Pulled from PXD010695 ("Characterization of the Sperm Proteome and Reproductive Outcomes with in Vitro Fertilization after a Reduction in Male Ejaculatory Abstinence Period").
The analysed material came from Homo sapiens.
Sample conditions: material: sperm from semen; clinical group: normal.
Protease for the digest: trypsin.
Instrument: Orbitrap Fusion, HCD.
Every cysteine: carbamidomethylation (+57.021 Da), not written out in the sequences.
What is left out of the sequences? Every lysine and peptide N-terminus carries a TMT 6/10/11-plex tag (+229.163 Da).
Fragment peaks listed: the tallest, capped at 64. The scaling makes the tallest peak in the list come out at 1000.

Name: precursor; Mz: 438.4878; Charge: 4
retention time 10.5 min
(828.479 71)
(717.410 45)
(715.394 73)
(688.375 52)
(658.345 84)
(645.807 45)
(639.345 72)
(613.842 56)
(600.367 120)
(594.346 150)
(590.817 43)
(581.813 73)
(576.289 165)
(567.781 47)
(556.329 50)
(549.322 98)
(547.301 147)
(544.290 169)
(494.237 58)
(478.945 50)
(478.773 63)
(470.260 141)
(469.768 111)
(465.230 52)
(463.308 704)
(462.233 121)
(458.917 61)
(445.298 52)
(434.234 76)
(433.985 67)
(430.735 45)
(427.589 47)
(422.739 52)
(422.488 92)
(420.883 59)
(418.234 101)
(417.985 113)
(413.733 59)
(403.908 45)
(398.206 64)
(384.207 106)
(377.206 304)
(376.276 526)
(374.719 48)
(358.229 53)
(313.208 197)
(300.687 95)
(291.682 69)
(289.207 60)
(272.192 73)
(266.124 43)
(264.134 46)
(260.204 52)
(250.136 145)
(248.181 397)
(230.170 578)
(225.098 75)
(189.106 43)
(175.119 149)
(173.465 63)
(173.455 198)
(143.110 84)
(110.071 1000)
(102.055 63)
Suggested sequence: M[Oxidation]PPSHQLDHSK
Reliability: almost certain, 99%
Monoisotopic mass: 1749.9238 Da | Precursor mass error: -1.0 ppm | Share of listed intensity explained: 65% | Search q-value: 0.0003 | Order not fixed by the main ion series: none
Assignments: 110.071 is imm. H | 225.098 is SH internal | 230.170 is cleaved tag | 266.124 is HQ internal | 291.682 is y3-H2O(2+) | 300.687 is y3(2+) | 376.276 is y1 | 377.206 is b1 | 398.206 is b5(2+) | 422.488 is prec-CH4SO(4+) | 422.739 is prec-CH4SO(4+) 13C | 433.985 is prec-H2O(4+) | 434.234 is prec-NH3(4+) | 445.298 is y2-H2O | 458.917 is y10(3+) | 462.233 is b6(2+) | 463.308 is y2 | 469.768 is y6-H2O(2+) | 470.260 is y6-NH3(2+) | 478.773 is y6(2+) | 494.237 is HQLD internal | 547.301 is y7(2+) | 567.781 is b8-NH3(2+) | 576.289 is b8(2+) | 581.813 is y8-H2O(2+) | 590.817 is y8(2+) | 594.346 is b4-CH4SO | 600.367 is y3 | 639.345 is y9(2+) | 658.345 is b4 | 715.394 is y4 | 828.479 is y5